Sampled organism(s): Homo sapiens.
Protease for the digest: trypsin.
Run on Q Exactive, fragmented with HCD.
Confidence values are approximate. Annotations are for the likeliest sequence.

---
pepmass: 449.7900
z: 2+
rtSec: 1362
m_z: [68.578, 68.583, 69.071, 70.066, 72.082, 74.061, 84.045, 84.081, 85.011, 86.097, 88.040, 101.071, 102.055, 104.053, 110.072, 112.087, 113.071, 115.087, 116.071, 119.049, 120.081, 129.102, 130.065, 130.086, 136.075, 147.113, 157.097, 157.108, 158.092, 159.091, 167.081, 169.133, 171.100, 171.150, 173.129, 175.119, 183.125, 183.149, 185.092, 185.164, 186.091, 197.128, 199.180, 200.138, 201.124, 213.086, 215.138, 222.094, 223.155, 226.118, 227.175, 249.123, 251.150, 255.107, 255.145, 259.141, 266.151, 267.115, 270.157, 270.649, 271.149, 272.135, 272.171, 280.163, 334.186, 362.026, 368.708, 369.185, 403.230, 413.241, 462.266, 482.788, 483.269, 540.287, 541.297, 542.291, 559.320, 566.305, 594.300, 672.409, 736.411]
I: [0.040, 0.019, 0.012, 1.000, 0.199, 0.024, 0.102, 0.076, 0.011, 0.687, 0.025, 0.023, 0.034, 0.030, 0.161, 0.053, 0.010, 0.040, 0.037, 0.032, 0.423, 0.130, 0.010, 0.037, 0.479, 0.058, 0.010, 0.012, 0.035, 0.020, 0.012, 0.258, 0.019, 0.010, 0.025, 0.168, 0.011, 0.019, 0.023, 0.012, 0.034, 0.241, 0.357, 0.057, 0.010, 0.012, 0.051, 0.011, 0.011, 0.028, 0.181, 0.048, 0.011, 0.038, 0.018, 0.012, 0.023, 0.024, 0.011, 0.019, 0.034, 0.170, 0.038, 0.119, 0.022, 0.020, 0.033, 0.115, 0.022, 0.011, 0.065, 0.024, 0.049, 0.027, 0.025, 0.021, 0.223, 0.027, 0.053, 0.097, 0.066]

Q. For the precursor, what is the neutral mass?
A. Result 897.565 Da; calc: (m/z − 1.00728) × 2.

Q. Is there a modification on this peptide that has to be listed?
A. No reportable modification.

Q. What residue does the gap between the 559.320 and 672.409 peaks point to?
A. The match is leucine or isoleucine (L/I): gap 113.089, residue mass 113.084.

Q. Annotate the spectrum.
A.
| m/z | ion |
|---|---|
| 175.119 | y1 |
| 462.266 | y4 |
| 559.320 | y5 |
| 280.163 | y5^2 |
| 672.409 | y6 |
| 227.175 | b2 |
| 157.108 | y1-H2O |
| 158.092 | y1-NH3 |
| 259.141 | y2-NH3 |
| 542.291 | y5-NH3 |
| 199.180 | a2 |
| 157.097 | int PS-CO |
| 167.081 | int PS-H2O |
| 173.129 | int VT-CO |
| 185.092 | int PS |
| 201.124 | int VT |
| 70.066 | P immonium |
| 72.082 | V immonium |
| 74.061 | T immonium |
| 86.097 | L/I immonium |
| 112.087 | R-NH3 immonium |

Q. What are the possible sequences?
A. {"LILPSVTR": "high"}

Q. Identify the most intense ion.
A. The peak at m/z 70.066 belongs to P immonium, i.e. the immonium ion of proline.